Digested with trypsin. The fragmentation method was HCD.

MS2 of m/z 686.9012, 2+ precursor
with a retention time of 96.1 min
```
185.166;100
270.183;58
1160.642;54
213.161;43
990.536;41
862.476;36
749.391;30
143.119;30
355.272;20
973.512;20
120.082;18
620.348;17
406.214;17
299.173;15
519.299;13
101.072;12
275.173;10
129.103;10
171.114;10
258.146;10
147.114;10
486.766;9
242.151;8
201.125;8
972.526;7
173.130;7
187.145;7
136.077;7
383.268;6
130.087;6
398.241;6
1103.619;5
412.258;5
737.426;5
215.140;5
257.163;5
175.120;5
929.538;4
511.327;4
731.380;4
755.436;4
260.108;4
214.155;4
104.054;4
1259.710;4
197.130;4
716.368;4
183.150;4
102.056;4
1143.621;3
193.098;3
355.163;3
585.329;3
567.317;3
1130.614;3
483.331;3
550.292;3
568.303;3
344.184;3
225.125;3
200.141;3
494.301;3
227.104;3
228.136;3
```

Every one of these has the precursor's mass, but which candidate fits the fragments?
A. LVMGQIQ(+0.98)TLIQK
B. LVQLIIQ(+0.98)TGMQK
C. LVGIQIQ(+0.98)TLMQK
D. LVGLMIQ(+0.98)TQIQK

Answer: C
Match counts for b and y ions: 5 for A, 6 for B, 15 for C and 9 for D.

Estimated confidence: confident, 99%
Interpreted peaks: imm(Q) at 101.072, imm(M) at 104.054, y1-18 at 129.103, y1-17 at 130.087, internal GI-28 at 143.119, y1 at 147.114, internal GI at 171.114, a2 at 185.166, internal TL-28 at 187.145, internal TL-18 at 197.130, b2 at 213.161, internal IQ-28 at 214.155, internal TL at 215.140, internal IQ at 242.151, y2-18 at 257.163, y2-17 at 258.146, internal MQ at 260.108, b3 at 270.183, y2 at 275.173, internal GIQ at 299.173, internal IQ(+0.98)T at 344.184, a4 at 355.272, b4 at 383.268, internal VGIQ at 398.241, y3 at 406.214, internal GIQI at 412.258, a5 at 483.331, y8-18^2+ at 486.766, b5-17 at 494.301, b5 at 511.327, y4 at 519.299, y5 at 620.348, y6-18 at 731.380, y6 at 749.391, y7 at 862.476, y8-18 at 972.526, y8-17 at 973.512, y8 at 990.536, y9 at 1103.619, y10-17 at 1143.621, y10 at 1160.642, y11 at 1259.710